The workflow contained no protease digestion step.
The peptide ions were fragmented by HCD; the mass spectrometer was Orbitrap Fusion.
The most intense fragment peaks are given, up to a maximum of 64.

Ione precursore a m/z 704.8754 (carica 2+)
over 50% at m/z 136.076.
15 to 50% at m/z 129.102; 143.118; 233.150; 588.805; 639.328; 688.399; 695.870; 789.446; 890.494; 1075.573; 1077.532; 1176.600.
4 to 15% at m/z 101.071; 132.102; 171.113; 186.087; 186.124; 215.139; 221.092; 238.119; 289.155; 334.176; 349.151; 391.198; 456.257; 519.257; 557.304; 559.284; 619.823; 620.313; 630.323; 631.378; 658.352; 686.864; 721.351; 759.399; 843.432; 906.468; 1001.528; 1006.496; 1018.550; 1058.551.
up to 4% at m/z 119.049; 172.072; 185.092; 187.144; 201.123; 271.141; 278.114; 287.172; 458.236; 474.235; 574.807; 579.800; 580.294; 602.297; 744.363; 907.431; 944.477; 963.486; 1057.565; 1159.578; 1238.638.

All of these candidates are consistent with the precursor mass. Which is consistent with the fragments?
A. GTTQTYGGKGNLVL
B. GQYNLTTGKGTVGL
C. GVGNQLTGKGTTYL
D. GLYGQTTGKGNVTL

(D)
Matching b and y ions: 2 for A, 6 for B, 2 for C and 21 for D.

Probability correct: 0.99
What each peak is:
- imm Q, 101.071
- y(1)+, 132.102
- imm Y, 136.076
- a(2)+, 143.118
- b(2)+, 171.113
- internal GN, 172.072
- internal GQ, 186.087
- internal GK, 186.124
- internal VT, 201.123
- y(2)-H2O+, 215.139
- internal YG, 221.092
- y(2)+, 233.150
- internal GNV, 271.141
- internal TGK, 287.172
- b(3)+, 334.176
- internal YGQ, 349.151
- b(4)+, 391.198
- b(5)+, 519.257
- b(12)-H2O++, 579.800
- b(12)-NH3++, 580.294
- b(12)++, 588.805
- b(6)-H2O+, 602.297
- y(12)++, 619.823
- b(13)-H2O++, 630.323
- y(6)+, 631.378
- b(13)++, 639.328
- y(7)+, 688.399
- p-H2O++, 695.870
- b(7)+, 721.351
- y(8)+, 789.446
- y(9)+, 890.494
- b(9)+, 906.468
- b(10)+, 963.486
- y(10)-NH3+, 1001.528
- y(10)+, 1018.550
- y(11)-H2O+, 1057.565
- y(11)-NH3+, 1058.551
- y(11)+, 1075.573
- b(11)+, 1077.532
- b(12)-NH3+, 1159.578
- b(12)+, 1176.600
- y(12)+, 1238.638